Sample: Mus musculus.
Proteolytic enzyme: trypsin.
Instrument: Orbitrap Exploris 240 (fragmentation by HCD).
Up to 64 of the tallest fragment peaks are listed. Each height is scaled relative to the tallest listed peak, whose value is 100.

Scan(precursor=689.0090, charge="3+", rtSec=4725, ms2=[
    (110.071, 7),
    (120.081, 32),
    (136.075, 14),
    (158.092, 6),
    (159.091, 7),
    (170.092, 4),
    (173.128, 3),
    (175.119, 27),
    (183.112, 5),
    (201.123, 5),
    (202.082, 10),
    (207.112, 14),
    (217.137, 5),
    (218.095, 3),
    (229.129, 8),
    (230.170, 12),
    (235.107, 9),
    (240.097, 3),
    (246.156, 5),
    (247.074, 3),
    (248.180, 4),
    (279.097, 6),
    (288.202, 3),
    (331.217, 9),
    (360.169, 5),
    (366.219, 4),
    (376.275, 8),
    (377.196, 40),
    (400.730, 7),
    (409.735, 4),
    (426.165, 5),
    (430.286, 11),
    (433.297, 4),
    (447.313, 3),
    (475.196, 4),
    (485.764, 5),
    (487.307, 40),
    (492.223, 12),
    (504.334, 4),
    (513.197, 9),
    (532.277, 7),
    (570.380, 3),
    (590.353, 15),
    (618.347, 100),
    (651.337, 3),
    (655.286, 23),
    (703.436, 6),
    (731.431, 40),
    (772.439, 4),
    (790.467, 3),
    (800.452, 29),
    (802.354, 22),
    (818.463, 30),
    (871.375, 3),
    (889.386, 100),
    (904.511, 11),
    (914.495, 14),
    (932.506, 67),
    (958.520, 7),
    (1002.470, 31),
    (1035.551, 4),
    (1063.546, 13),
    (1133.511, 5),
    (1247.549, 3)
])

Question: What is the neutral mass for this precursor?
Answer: 2064.005 Da; that is (m/z − 1.00728) times 3.

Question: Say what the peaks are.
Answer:
889.39 → y7
618.35 → b4
932.51 → b7
731.43 → b5
487.31 → b3
377.20 → y3
120.08 → F immonium
1002.47 → y8
818.46 → b6
800.45 → b6-H2O
175.12 → y1
655.29 → y5
802.35 → y6
590.35 → a4
136.08 → Y immonium
914.50 → b7-H2O
207.11 → int(SF-CO)
1063.55 → b8
492.22 → y4
230.17 → cleaved tag
430.29 → b2
904.51 → a7
202.08 → int(SN)
235.11 → int(SF)
331.22 → b1
513.20 → int(SFYD)
229.13 → y2-NH3
703.44 → a5
158.09 → y1-NH3
279.10 → int(YD)
183.11 → int(LS-H2O)
1133.51 → y9
201.12 → int(LS)
426.17 → int(FYD)
360.17 → y3-NH3
246.16 → y2
1035.55 → a8
475.20 → y4-NH3
790.47 → a6
1247.55 → y10
173.13 → int(LS-CO)
871.38 → y7-H2O
247.07 → int(DM)

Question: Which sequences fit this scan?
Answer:
1. (tmt)-TVGMLSNMISFYDMAR (confident)

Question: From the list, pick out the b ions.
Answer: b1, b2, b3, b4, b5, b6, b7 and b8.

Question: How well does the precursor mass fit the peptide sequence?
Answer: The error is +0.3 ppm, given a calculated m/z of 689.0088.

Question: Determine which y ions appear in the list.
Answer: y1, y2, y3, y4, y5, y6, y7, y8, y9 and y10.